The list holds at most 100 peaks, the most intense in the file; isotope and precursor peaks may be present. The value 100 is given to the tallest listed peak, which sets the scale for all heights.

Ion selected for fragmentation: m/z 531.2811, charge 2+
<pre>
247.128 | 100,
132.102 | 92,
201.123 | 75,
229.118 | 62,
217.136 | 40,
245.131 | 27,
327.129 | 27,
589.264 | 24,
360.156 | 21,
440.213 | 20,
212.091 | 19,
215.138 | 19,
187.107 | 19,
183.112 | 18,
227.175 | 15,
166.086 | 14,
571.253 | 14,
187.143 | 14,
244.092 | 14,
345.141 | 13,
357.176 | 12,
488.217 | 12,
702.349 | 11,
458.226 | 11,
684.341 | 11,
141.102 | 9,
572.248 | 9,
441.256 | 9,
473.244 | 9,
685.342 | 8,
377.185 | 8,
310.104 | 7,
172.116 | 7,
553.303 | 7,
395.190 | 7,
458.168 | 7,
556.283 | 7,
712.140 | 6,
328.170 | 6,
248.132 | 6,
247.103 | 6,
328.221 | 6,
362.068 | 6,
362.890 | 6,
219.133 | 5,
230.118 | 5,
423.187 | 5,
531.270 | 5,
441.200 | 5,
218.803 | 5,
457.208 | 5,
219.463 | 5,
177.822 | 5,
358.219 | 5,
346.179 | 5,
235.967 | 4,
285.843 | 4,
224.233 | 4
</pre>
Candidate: MLDQTLLDL (prob. 99%)
Formula: C46H80N10O16S; Monoisotopic mass: 1060.5474 Da; Cleavages seen: 7 of 8; Neutral mass: 1060.548 Da; Termini: one end was not made by the enzyme
Marked peaks: y1 = 132.10 | y2 = 247.13 | b2 = 245.13 | b3 = 360.16 | b4 = 488.22 | b5 = 589.26 | b6 = 702.35 | y2-H2O = 229.12 | b5-H2O = 571.25 | b6-H2O = 684.34 | a2 = 217.14 | int. TL-CO = 187.14 | int. TL = 215.14 | int. LL = 227.18 | int. DQ = 244.09 | int. DQT-H2O = 327.13 | int. TLL = 328.22 | int. DQT = 345.14 | int. LDQ = 357.18 | int. LDQT = 458.23 | y2 isotope = 248.13 | b6-H2O isotope = 685.34

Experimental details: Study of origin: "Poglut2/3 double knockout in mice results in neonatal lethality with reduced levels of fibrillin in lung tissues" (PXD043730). Taxonomy: Mus musculus. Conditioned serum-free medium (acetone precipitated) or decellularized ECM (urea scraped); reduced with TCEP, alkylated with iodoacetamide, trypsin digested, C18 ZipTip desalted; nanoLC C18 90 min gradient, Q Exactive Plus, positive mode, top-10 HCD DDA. The digesting enzyme was trypsin. How were the ions fragmented? By HCD.